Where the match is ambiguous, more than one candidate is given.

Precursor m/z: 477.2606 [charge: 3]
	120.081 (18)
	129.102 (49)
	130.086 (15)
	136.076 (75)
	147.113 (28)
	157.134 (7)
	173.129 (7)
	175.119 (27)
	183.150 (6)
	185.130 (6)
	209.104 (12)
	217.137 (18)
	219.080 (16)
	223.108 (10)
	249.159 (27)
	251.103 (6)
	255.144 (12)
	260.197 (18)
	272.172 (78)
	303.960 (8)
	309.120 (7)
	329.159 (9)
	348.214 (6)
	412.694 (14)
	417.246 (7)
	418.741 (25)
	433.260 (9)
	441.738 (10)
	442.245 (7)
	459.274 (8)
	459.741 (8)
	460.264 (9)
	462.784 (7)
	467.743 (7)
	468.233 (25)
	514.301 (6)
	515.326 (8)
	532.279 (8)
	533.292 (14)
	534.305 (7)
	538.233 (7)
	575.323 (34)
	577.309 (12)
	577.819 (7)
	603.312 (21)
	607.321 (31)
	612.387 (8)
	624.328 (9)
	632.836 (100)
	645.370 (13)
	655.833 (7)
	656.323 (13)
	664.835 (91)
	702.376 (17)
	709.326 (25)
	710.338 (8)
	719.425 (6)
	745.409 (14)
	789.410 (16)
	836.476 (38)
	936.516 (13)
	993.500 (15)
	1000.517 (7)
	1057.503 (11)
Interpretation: YLAM(+15.99)VPSHAVVAR
Estimated confidence: possible, 40%
Next best: n/a
Neutral mass: 1428.760 Da
Assignments: 175.119 y1+; 515.326 y5+; 836.476 y8+; 418.741 y8++; 577.309 y11++; 459.274 y9-H2O++; 249.159 a2+; 136.076 Y immonium

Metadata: Derived from Homo sapiens. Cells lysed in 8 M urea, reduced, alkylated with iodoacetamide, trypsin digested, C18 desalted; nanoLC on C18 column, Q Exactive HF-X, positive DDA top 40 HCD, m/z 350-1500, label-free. Proteolysis: trypsin. Acquired with HCD fragmentation.